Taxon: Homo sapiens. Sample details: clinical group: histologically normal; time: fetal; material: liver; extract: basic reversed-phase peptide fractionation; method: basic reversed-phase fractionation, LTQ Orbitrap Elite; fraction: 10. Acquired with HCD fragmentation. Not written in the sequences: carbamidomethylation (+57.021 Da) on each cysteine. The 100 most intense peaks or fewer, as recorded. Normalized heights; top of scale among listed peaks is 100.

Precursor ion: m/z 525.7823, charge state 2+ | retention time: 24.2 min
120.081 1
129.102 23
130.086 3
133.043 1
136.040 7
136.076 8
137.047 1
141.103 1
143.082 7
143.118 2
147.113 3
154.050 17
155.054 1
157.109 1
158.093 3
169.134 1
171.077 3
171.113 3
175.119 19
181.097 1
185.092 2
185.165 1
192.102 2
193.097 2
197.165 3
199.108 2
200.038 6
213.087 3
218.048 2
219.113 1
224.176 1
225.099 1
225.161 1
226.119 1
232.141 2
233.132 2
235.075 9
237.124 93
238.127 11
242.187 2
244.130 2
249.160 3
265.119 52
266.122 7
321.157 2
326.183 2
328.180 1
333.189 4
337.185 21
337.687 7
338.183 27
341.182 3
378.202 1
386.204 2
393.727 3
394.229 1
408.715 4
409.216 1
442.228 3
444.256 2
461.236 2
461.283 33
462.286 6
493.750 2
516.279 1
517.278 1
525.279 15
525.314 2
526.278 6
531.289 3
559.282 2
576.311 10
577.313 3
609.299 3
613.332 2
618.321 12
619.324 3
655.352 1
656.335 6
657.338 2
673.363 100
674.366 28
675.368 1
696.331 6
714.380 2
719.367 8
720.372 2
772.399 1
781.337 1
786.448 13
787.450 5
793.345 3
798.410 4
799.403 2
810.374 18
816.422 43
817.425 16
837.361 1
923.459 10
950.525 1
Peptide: TYIPDKTGR
ID confidence: 0.99
Mods: none
Mass error: -0.5 ppm
Explained intensity: 58%
Protein: Filamin-B (FLNB, O75369)
Position in protein: 1579-1587
Organism: Homo sapiens
Precursor neutral mass: 1049.550 Da
Order not shown by the fragments: T1-Y2
Explained peaks:
  136.076 imm(Y)
  157.109 y1-H2O
  158.093 y1-NH3
  175.119 y1
  185.092 int PD-CO
  213.087 int PD
  232.141 y2
  237.124 a2
  238.127 a2 isotope
  244.130 int DK
  265.119 b2
  266.122 b2 isotope
  328.180 y6-H2O^2
  333.189 y3
  337.185 y6^2
  337.687 y6^2 isotope
  341.182 int PDK
  378.202 b3
  393.727 y7^2
  394.229 y7^2 isotope
  442.228 int PDKT
  444.256 y4-NH3
  461.283 y4
  462.286 y4 isotope
  559.282 y5-NH3
  576.311 y5
  577.313 y5 isotope
  655.352 y6-H2O
  656.335 y6-NH3
  657.338 y6-NH3 isotope
  673.363 y6
  674.366 y6 isotope
  675.368 y6 2nd isotope
  786.448 y7
  787.450 y7 isotope